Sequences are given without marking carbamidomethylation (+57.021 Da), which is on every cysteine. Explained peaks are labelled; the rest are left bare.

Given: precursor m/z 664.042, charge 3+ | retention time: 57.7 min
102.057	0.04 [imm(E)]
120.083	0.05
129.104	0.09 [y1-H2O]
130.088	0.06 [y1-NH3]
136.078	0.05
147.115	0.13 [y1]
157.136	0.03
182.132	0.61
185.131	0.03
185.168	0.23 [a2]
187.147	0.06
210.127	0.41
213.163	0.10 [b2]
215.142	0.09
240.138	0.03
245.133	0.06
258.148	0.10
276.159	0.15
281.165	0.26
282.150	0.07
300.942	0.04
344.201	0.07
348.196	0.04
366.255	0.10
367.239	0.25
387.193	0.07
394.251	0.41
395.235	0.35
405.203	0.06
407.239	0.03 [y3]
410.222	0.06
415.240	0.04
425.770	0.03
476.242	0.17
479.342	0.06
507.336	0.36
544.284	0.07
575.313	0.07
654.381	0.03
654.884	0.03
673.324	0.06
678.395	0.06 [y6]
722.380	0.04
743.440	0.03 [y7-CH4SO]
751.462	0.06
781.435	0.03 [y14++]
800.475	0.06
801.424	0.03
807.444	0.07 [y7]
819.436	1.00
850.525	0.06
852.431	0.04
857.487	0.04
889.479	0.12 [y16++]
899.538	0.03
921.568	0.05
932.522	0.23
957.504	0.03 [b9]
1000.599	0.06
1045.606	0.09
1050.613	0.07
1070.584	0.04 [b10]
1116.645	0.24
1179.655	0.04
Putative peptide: LVSEGIDKDLIESAIM[+15.9949]LK
Estimated confidence: 90%
Could also be: none close
Modified residues: oxidation on M16 | Calculated monoisotopic mass: 1989.0704 Da | Bond coverage: 8 of 17 | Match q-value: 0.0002 | Measured neutral mass: 1989.104 Da | Stretches of unproven order: L1-V2, S3-E4, G5-D9, S13-I15, M16-L17

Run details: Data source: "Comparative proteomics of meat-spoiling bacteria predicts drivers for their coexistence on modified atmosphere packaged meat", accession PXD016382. The sample: material: bacterial cells; medium: meat simulation medium; time: exponential growth phase. The peptides result from digestion with trypsin. For these measurements the instrument was Q Exactive HF-X and fragmentation was done by HCD.